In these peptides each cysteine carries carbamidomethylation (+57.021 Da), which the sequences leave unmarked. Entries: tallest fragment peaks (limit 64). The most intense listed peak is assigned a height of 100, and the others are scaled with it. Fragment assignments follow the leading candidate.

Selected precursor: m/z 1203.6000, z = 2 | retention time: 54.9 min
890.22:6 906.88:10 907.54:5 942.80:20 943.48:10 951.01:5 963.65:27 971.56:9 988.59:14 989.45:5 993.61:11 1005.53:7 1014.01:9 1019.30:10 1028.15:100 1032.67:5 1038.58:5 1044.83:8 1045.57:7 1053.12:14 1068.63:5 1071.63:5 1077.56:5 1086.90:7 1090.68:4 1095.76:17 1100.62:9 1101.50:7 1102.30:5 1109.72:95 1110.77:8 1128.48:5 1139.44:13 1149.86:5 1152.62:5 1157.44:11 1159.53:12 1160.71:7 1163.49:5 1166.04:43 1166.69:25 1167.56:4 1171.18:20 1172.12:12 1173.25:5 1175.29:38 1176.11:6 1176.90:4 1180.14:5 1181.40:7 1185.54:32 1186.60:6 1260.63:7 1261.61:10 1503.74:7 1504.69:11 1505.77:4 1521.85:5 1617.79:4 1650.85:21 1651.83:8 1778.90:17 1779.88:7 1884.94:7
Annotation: 1028.15 = b_17(2+); 1109.72 = b_18(2+); 1166.04 = b_19(2+); 1185.54 = y_9; 963.65 = b_16(2+); 1650.85 = b_14; 1778.90 = b_15; 988.59 = b_9-17; 1504.69 = b_13-17; 1651.83 = b_14 M+1; 1779.88 = b_15 M+1; 1503.74 = b_13-18; 1005.53 = b_9; 1186.60 = y_9 M+1; 989.45 = b_9-17 M+1; 1521.85 = b_13; 1505.77 = b_13-17 M+1
First choice: LEPLVLVQLSEHYEQM[Oxidation]EYLG, probable
Mods: oxidation on M16; Elemental formula: C109H168N24O35S; Share of listed intensity explained: 49%; Bond coverage: 9 of 19; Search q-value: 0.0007; Observed mass: 2405.185 Da; Peptide ends: one end was not made by the enzyme; Residues whose order the peaks leave open: L1-L9, S10-E11, H12-Y13

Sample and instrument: Sample conditions: run type: standard; material: synthetic tryptic peptide pool. Instrument used: Orbitrap Fusion ETD. Fragmentation used: CID. Expect fragment mass errors of up to 0.5 m/z. Source: synthetic peptides.